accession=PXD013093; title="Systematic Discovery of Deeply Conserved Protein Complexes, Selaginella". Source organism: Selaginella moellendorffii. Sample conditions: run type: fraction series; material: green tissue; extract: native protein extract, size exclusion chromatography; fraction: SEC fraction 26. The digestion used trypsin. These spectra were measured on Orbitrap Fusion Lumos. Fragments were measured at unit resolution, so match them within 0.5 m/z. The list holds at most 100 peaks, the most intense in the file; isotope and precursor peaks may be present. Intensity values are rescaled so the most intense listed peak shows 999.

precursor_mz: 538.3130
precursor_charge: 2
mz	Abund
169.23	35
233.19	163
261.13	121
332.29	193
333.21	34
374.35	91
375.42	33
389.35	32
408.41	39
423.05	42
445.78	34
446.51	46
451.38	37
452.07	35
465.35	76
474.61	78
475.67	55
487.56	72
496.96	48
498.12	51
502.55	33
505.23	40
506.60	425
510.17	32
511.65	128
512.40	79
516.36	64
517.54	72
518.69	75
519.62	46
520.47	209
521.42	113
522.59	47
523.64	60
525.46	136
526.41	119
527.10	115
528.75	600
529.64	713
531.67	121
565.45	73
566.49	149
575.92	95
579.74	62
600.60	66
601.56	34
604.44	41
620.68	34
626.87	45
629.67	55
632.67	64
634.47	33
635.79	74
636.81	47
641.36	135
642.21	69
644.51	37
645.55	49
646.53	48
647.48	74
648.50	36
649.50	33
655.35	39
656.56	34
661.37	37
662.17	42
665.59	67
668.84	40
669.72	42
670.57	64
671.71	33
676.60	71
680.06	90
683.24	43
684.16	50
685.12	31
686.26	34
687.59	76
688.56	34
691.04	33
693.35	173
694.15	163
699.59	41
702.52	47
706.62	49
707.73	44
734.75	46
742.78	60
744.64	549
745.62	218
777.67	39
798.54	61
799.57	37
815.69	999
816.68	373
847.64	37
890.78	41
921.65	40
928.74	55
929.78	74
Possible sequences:
- M[Oxidation]IAGSLIGGIK: 99%
Precursor mass error: +0.7 ppm | Explained intensity: 39% | Cleavages seen: 7 of 10 | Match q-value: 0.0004
Ions assigned:
y9+ 815.69
prec-H2O++ 529.64
y8+ 744.64
y9+ isotope 816.68
y8+ isotope 745.62
b3+ 332.29
a2+ 233.19
b2+ 261.13
y4+ 374.35
y7+ 687.59
b10+ 929.78
y6+ 600.60
y10+ 928.74
b7+ 702.52
y6+ isotope 601.56
y7+ isotope 688.56
y4+ isotope 375.42
b4+ 389.35